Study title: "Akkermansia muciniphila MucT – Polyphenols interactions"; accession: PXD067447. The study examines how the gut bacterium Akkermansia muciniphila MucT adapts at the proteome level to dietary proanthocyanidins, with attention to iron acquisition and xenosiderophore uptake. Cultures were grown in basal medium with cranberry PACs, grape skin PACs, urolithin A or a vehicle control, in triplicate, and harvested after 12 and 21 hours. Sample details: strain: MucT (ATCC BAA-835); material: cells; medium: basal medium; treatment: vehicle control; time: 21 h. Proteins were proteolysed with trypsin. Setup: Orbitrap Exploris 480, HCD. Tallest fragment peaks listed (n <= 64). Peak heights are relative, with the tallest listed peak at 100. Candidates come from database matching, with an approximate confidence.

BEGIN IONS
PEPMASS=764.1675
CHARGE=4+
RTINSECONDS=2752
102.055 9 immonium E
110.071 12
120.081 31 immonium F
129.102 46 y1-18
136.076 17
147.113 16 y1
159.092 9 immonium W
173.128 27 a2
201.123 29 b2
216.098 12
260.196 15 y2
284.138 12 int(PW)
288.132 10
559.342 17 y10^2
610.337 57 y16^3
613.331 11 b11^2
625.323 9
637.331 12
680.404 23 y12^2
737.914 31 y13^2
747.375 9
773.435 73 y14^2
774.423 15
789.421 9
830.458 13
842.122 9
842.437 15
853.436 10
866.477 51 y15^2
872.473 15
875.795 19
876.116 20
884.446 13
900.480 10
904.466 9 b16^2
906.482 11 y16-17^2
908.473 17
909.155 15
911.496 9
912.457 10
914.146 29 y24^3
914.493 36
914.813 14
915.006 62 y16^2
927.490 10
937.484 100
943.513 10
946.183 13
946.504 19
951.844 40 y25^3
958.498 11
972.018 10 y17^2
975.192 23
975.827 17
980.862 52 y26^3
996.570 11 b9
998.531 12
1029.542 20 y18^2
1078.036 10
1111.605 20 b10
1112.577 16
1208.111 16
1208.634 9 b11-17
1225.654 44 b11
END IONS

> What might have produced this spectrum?
  ISLGVRQLEDNPWADIESRFPIGTVIK	near certain